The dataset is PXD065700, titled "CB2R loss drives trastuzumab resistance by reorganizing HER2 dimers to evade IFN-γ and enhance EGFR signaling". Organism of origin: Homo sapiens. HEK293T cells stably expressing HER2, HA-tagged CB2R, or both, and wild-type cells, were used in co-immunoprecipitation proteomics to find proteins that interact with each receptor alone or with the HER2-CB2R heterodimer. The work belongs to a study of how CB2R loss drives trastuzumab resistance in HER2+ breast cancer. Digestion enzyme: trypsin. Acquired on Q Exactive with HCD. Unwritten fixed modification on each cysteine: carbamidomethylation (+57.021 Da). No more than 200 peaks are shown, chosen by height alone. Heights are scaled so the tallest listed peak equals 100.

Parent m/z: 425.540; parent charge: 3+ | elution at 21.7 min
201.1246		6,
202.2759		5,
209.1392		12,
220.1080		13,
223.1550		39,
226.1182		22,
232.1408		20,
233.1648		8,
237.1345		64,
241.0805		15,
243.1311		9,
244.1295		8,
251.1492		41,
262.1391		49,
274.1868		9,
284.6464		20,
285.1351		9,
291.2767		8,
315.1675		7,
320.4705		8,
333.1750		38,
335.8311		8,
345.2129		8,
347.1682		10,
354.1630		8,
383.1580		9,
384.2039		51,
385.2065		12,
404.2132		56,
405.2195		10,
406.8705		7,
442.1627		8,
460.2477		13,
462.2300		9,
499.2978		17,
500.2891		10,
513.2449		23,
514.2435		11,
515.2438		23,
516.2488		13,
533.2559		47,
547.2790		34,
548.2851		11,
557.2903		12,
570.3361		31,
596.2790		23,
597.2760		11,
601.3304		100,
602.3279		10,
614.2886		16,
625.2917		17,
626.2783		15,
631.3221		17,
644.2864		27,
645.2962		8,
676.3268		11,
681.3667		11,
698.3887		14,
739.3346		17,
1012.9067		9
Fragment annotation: 262.1391 -> y2 +DK, 333.1750 -> y3 +A, 404.2132 -> y4 +A, 533.2559 -> y5 +E, 237.1345 -> b2 +VH, 384.2039 -> b3 +F, 513.2449 -> b4 +E, 614.2886 -> b5 +T, 244.1295 -> y2-H2O, 315.1675 -> y3-H2O, 515.2438 -> y5-H2O, 644.2864 -> y6-NH3, 596.2790 -> b5-H2O, 209.1392 -> a2, 285.1351 -> internal HF, 385.2065 -> b3 iso1, 405.2195 -> y4 iso1, 514.2435 -> b4 iso1, 516.2488 -> y5-H2O iso1
Candidate: VHFETQEAADK
How sure: 0.99
Modifications: none
Formula: C55H83N15O20
Calculated mass: 1273.5939 Da
Intensity explained: 43%
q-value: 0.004
Taxon: Homo sapiens
Precursor neutral mass: 1273.598 Da